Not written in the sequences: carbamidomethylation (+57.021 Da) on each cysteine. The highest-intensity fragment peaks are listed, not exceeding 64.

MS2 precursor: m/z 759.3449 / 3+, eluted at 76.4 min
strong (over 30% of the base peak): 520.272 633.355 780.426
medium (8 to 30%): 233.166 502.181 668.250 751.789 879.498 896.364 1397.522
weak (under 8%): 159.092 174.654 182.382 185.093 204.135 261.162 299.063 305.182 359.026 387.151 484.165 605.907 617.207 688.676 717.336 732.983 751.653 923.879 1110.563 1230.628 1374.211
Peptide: GNYWM[Oxidation]LDPSSDDVFIGGTTGK (0.90)
Mods: oxidation on M5 | Calculated monoisotopic mass: 2275.0103 Da | Share of listed intensity explained: 79% | Neutral mass: 2275.013 Da
Fragment annotation:
- 159.092: imm. W
- 185.093: internal-PS
- 204.135: y2
- 233.166: internal-FI-28
- 261.162: internal-FI
- 305.182: y3
- 387.151: internal-DPSS
- 502.181: internal-PSSDD
- 520.272: y6
- 633.355: y7
- 668.250: b5
- 717.336: b6-64
- 780.426: y8
- 879.498: y9
- 896.364: b7
- 1397.522: b12

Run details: The origin of the sample is Homo sapiens. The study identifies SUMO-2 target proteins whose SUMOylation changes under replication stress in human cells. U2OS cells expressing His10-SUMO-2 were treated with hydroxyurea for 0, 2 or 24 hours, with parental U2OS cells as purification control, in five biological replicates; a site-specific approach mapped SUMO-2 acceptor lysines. The sample: strain: U2OS; extract: His10-SUMO-2 conjugate purification (denaturing). Proteolytic enzyme: trypsin. The fragmentation method was HCD.